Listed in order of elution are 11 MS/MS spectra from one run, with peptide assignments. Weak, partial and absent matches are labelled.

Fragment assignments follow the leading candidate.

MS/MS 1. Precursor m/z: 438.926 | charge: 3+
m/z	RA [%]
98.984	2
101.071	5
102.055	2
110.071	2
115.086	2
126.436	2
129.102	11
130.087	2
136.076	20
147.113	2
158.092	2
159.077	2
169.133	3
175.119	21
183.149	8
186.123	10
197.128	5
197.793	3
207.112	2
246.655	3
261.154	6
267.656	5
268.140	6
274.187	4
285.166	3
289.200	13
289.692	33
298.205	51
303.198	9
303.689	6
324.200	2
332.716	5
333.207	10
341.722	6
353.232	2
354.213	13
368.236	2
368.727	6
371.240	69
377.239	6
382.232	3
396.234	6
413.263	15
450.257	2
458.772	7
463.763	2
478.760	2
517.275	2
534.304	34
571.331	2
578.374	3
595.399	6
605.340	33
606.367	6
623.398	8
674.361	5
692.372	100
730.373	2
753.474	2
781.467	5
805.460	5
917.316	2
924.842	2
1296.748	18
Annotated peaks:
- y_6, 692.372
- y_3, 371.240
- y_4, 534.304
- y_5, 605.340
- y_1, 175.119
- immonium Y, 136.076
- b_3, 413.263
- y_3-17, 354.213
- y_3(2+), 186.123
- b_5-18(2+), 303.198
- b_5, 623.398
- b_2-17, 268.140
- b_5-17, 606.367
- a_5, 595.399
- b_3-17, 396.234
- b_5-17(2+), 303.689
- y_6-18, 674.361
- a_1, 101.071
- y_7, 805.460
- y_4(2+), 267.656
- b_7, 781.467
- internal-PV, 197.128
- y_2, 274.187
- b_4-18(2+), 246.655
- b_2, 285.166
- b_7-18(2+), 382.232
- internal-PV-28, 169.133
- b_8-18(2+), 463.763
- y_4-17, 517.275
- y_1-17, 158.092
- internal-SA, 159.077
- a_7, 753.474
- y_3-18, 353.232
Likeliest peptide: QRKPISAYPVR - 0.99
Modified residues: none
Formula: C59H99N19O15
Precursor neutral mass: 1313.756 Da

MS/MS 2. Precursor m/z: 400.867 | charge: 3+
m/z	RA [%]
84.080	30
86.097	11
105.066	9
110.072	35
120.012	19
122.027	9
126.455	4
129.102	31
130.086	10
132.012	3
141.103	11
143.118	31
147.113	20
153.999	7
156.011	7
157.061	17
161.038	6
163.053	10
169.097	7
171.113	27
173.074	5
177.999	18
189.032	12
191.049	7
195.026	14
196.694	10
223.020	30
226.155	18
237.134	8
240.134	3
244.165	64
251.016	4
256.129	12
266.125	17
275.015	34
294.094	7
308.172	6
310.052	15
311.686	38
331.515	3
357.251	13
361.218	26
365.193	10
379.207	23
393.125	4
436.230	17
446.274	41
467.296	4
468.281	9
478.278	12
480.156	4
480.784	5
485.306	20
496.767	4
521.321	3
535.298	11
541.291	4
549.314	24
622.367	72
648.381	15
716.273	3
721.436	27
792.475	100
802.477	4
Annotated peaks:
- y_7, 792.475
- y_5, 622.367
- y_2, 244.165
- y_8(2+), 446.274
- y_5(2+), 311.686
- immonium H, 110.072
- y_1-18, 129.102
- internal-VA-28, 143.118
- immonium K-17, 84.080
- internal-VA, 171.113
- y_6, 721.436
- y_6(2+), 361.218
- internal-HQL, 379.207
- y_1, 147.113
- y_4, 485.306
- y_2-18, 226.155
- internal-HQ, 266.125
- internal-AVHQ, 436.230
- b_2, 310.052
- y_3, 357.251
- internal-VHQL, 478.278
- immonium L/I, 86.097
- internal-VHQ, 365.193
- y_1-17, 130.086
- y_4-17, 468.281
- internal-VH, 237.134
- internal-AVH, 308.172
- internal-C[Cysteinyl]VA, 393.125
- b_4, 480.156
- y_4-18, 467.296
Likeliest peptide: SC[Cysteinyl]VAVHQLPK - 0.85
Modified residues: cysteinylation on C2
Formula: C50H85N15O15S2
Precursor neutral mass: 1199.579 Da

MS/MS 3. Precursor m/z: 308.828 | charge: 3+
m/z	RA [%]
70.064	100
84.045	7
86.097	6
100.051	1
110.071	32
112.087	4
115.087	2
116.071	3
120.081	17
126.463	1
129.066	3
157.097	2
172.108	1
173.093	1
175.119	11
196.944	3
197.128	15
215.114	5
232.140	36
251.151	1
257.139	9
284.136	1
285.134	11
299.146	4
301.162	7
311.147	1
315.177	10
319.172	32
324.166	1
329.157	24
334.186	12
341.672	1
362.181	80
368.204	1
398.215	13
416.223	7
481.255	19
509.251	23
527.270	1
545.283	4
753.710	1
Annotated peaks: nothing assigned
Likeliest peptide: unidentified
Precursor neutral mass: 923.462 Da

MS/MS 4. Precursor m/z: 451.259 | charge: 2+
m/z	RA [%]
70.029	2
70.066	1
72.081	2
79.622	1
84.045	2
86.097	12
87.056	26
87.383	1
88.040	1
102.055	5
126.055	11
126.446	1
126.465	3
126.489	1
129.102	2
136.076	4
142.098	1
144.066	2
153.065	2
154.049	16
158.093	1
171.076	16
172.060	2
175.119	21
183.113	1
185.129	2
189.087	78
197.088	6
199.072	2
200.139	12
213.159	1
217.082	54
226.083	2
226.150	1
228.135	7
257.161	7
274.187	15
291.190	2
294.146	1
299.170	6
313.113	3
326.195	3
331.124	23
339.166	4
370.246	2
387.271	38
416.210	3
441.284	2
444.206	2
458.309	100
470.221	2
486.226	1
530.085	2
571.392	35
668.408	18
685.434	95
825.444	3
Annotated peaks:
- y_4, 458.309
- y_6, 685.434
- a_2, 189.087
- b_2, 217.082
- y_3, 387.271
- y_5, 571.392
- immonium N, 87.056
- b_3, 331.124
- y_1, 175.119
- y_6-17, 668.408
- y_2, 274.187
- immonium L/I, 86.097
- internal-NL-28, 200.139
- y_2-17, 257.161
- internal-NL, 228.135
- internal-NLA, 299.170
- immonium E, 102.055
- b_3-18, 313.113
- a_4, 416.210
- b_4, 444.206
- y_4-17, 441.284
- immonium E-18, 84.045
- internal-LA, 185.129
- y_3-17, 370.246
- immonium V, 72.081
- b_2-18, 199.072
- y_1-17, 158.093
- internal-IV, 213.159
Likeliest peptide: SENLAIVR - 0.99
Modified residues: none
Formula: C38H68N12O13
Precursor neutral mass: 900.503 Da

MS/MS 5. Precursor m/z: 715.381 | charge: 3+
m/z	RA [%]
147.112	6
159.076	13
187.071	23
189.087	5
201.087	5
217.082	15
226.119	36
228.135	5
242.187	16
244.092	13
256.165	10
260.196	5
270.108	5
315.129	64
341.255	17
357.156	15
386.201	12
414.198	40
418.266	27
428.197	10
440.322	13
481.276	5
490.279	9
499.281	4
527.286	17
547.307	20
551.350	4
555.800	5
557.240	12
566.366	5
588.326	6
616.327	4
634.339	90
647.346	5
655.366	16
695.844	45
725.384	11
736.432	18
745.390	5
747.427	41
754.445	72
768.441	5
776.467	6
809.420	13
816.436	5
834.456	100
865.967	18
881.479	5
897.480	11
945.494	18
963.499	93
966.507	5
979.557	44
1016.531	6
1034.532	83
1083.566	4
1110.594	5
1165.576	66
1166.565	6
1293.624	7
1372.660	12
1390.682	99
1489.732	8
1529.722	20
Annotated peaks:
- y_8, 834.456
- y_13, 1390.682
- y_9, 963.499
- y_6, 634.339
- y_10, 1034.532
- b_7, 754.445
- y_11, 1165.576
- b_3, 315.129
- y_13(2+), 695.844
- b_9, 979.557
- y_7, 747.427
- b_4, 414.198
- internal-PQ, 226.119
- y_4, 418.266
- b_2, 187.071
- y_5, 547.307
- y_9-18, 945.494
- y_16(2+), 865.967
- b_7-18, 736.432
- internal-VIK, 341.255
- b_5, 527.286
- y_2-18, 242.187
- internal-ES, 217.082
- internal-PQM, 357.156
- y_15(2+), 809.420
- internal-DQ, 244.092
- internal-VIKV, 440.322
- a_2, 159.076
- internal-PQMAE, 557.240
- a_4, 386.201
- y_13-18, 1372.660
- internal-PQMA, 428.197
- b_9(2+), 490.279
- y_12, 1293.624
- y_1, 147.112
- y_10-18, 1016.531
- y_8-18, 816.436
- b_10, 1110.594
- internal-AE, 201.087
- b_10(2+), 555.800
- internal-QV, 228.135
- internal-ES-28, 189.087
- y_2, 260.196
- b_9-18(2+), 481.276
- y_14(2+), 745.390
- y_6-18, 616.327
Likeliest peptide: ADQVIKVPQMAESISEGTLK - 0.99
Modified residues: none
Formula: C92H158N24O32S
Precursor neutral mass: 2143.121 Da

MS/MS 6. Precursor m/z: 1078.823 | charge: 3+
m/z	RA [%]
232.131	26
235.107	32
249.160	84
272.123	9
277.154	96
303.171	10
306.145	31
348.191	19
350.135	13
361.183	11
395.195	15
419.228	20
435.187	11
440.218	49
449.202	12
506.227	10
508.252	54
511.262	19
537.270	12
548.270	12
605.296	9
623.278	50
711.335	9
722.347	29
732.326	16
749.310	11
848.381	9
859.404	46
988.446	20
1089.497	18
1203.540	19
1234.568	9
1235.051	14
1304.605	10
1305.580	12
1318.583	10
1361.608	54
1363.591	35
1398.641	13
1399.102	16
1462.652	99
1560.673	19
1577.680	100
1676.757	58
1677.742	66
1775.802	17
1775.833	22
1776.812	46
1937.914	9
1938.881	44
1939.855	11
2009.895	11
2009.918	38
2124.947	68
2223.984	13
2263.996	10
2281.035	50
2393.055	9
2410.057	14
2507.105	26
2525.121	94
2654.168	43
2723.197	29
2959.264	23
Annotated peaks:
- y_14, 1577.680
- y_13, 1462.652
- b_2, 277.154
- a_2, 249.160
- y_19, 2124.947
- y_15, 1676.757
- y_12, 1361.608
- y_4, 508.252
- y_21, 2281.035
- y_5, 623.278
- b_3, 440.218
- y_7, 859.404
- y_17, 1938.881
- y_18, 2009.918
- internal-YA, 235.107
- internal-YAA, 306.145
- y_6, 722.347
- y_24-17, 2507.105
- y_16, 1775.833
- internal-LYAA, 419.228
- y_8, 988.446
- internal-LYA, 348.191
- y_10, 1203.540
- y_9, 1089.497
- internal-DAY, 350.135
- internal-VDAY, 449.202
- y_3, 361.183
- internal-YAAE, 435.187
- y_21-17, 2263.996
- y_25-17(2+), 1318.583
- y_22-17, 2393.055
- b_6, 711.335
- internal-AAE, 272.123
Likeliest peptide: YLYAAEGGEGVDAYVVDTGTNTEHVDFEGR - 0.75
Precursor neutral mass: 3233.447 Da

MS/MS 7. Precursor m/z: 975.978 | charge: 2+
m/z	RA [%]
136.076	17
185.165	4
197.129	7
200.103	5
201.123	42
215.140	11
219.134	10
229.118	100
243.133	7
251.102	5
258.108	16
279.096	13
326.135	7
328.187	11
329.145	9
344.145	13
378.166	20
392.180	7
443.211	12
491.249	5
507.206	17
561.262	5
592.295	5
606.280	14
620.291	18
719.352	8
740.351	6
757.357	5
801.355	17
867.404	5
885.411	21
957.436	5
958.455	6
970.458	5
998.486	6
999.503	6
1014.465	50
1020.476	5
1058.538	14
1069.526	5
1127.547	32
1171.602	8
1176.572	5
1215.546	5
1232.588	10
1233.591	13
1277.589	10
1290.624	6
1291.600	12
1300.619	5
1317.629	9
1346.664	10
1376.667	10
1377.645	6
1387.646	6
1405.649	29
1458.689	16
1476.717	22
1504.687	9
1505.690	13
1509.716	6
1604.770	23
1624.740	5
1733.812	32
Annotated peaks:
- b_2, 229.118
- a_2, 201.123
- internal-VDY, 378.166
- internal-EVDY, 507.206
- immonium Y, 136.076
- b_5, 606.280
- internal-EVD, 344.145
- y_12+i, 1233.591
- b_4, 443.211
- b_3, 328.187
- y_12, 1232.588
- y_2, 219.134
- internal-AQE, 329.145
- b_12, 1317.629
- b_6, 719.352
- internal-DYL, 392.180
- internal-EVD-18, 326.135
- y_12-17, 1215.546
- internal-VDYL, 491.249
- b_10, 1069.526
Likeliest peptide: VEVDYLGGVHTFSAQEIS - 0.90
Modified residues: none
Formula: C87H131N21O30
Precursor neutral mass: 1949.941 Da

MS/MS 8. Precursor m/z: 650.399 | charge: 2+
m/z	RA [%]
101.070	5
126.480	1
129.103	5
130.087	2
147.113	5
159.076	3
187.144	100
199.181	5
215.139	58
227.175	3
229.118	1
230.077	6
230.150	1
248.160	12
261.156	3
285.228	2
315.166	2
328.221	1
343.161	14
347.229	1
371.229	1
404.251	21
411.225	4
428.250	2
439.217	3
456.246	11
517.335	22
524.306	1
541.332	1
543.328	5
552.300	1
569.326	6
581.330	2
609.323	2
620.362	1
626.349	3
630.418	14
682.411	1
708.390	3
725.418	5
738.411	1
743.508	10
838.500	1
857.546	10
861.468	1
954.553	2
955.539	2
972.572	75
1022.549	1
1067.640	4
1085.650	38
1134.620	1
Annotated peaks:
- a_2, 187.144
- y_9, 972.572
- b_2, 215.139
- y_10, 1085.650
- y_5, 517.335
- y_4, 404.251
- internal-IN[Deamidated]N, 343.161
- y_6, 630.418
- y_2, 248.160
- internal-LIN[Deamidated]N, 456.246
- y_8, 857.546
- y_7, 743.508
- internal-N[Deamidated]N, 230.077
- y_1-18, 129.103
- internal-LI-28, 199.181
- y_1, 147.113
- y_10(2+), 543.328
- y_10-18, 1067.640
- internal-LI, 227.175
- y_9-18, 954.553
- y_9-17, 955.539
- y_1-17, 130.087
- y_2-18, 230.150
- y_3, 347.229
- b_3, 328.221
- internal-IGVT, 371.229
- internal-IN[Deamidated], 229.118
Likeliest peptide: TLIN[Deamidated]NLIIGVTK - 0.98
Modified residues: deamidation on N4
Formula: C59H106N14O18
Precursor neutral mass: 1298.783 Da

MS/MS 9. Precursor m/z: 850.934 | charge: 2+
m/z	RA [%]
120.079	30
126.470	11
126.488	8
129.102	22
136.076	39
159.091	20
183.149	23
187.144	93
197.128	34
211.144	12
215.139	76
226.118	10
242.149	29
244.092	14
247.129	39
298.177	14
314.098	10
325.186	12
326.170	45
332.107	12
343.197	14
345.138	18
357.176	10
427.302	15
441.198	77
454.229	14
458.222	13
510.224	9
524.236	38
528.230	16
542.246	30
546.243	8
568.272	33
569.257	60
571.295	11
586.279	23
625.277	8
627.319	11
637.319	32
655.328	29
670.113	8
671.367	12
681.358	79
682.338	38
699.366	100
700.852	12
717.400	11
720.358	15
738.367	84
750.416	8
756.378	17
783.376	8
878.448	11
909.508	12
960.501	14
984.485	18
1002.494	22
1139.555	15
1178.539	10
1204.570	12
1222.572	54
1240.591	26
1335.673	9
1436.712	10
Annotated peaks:
- b_6, 699.366
- internal-LT-28, 187.144
- b_6-18, 681.358
- internal-PIDD, 441.198
- internal-LT, 215.139
- b_5-17, 569.257
- b_3-17, 326.170
- y_2, 247.129
- b_6-17, 682.338
- internal-LT-18, 197.128
- b_5-18, 568.272
- internal-PIDDT, 542.246
- internal-PIDDTL, 655.328
- b_2, 242.149
- b_11, 1240.591
- b_5, 586.279
- internal-LP-28, 183.149
- y_9, 1002.494
- internal-TQD, 345.138
- y_9-18, 984.485
- b_10, 1139.555
- internal-QD, 244.092
- b_3, 343.197
- b_4-17, 454.229
- internal-LTQD, 458.222
- a_6, 671.367
- internal-DDT, 332.107
- b_8, 909.508
- b_3-18, 325.186
- internal-LP, 211.144
- b_13-18, 1436.712
- internal-DDT-18, 314.098
- internal-QDL, 357.176
- b_12-18, 1335.673
Likeliest peptide: QLTQDLPIDDTLTLD - 0.99
Modified residues: none
Formula: C73H121N17O29
Precursor neutral mass: 1699.853 Da

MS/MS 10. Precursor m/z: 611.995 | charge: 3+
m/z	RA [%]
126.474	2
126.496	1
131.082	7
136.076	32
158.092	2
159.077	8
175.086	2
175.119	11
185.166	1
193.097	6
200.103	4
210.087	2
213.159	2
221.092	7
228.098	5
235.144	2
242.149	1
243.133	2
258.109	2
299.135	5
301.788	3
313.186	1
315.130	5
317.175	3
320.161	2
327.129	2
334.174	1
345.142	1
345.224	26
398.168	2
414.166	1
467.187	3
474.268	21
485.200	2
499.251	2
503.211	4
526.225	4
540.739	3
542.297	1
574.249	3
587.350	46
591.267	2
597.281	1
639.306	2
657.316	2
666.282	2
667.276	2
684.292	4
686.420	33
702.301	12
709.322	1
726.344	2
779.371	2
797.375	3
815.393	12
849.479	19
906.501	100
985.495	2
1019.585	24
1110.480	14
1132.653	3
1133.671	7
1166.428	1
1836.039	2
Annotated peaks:
- y_8, 906.501
- y_5, 587.350
- y_6, 686.420
- immonium Y, 136.076
- y_3, 345.224
- y_9, 1019.585
- y_4, 474.268
- y_7, 849.479
- b_9, 815.393
- b_8, 702.301
- y_1, 175.119
- b_2, 159.077
- a_2, 131.082
- internal-GY, 221.092
- internal-GY-28, 193.097
- b_3-18, 228.098
- b_4-18, 299.135
- internal-DAQ, 315.130
- b_6, 503.211
- internal-AQ, 200.103
- b_8-18, 684.292
- b_7, 574.249
- b_9-18, 797.375
- y_10, 1132.653
- b_11, 985.495
- b_6-18, 485.200
- internal-AAD, 258.109
- internal-LE, 243.133
- y_1-17, 158.092
- internal-GYV, 320.161
- internal-VL, 213.159
- internal-QL, 242.149
- internal-SAAD, 345.142
- internal-AQL, 313.186
- internal-VL-28, 185.166
- internal-LGY, 334.174
Likeliest peptide: ASSAADAQLLGYVLEGIR - 0.99
Modified residues: none
Formula: C80H132N22O27
Precursor neutral mass: 1832.963 Da

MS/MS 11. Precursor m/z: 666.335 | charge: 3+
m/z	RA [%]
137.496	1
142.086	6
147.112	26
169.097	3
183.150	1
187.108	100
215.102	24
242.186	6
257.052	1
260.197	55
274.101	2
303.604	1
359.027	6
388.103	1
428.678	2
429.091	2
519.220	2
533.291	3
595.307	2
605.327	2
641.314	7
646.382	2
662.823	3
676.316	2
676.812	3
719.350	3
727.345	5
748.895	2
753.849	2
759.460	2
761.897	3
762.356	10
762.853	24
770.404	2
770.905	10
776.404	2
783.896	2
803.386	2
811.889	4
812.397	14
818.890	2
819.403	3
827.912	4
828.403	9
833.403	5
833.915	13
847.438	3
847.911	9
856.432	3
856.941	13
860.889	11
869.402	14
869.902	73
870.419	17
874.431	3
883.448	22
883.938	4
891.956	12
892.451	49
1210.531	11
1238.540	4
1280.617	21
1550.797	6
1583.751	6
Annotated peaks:
- a_2, 187.108
- y_2, 260.197
- y_1, 147.112
- b_2, 215.102
- y_17-17(2+), 883.448
- y_17(2+), 891.956
- y_16-17(2+), 847.911
- y_2-18, 242.186
- b_12, 1238.540
- y_15(2+), 827.912
- y_16(2+), 856.432
- y_15-17(2+), 819.403
- y_5, 533.291
- y_16-18(2+), 847.438
- y_7, 759.460
- y_6, 646.382
- internal-TGD, 274.101
Likeliest peptide: DVAGDFQISGPLIITGDLK with a calcium ion in place of two protons (+37.947 Da); the site is not settled - 0.40
Precursor neutral mass: 1995.983 Da

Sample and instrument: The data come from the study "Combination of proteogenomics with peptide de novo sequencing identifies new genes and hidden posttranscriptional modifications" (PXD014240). The sample was obtained from Sordaria macrospora. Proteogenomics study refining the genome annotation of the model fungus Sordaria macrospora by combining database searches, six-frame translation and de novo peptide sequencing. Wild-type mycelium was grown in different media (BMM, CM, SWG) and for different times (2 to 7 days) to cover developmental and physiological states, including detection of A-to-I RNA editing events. Sample details: strain: R19027 (wild type); genotype: wild type; genome: PRJNA391581; material: mycelium; time: 7 days; medium: BMM liquid medium; method: trypsin digestion, pH 8. The enzyme used for digestion was trypsin.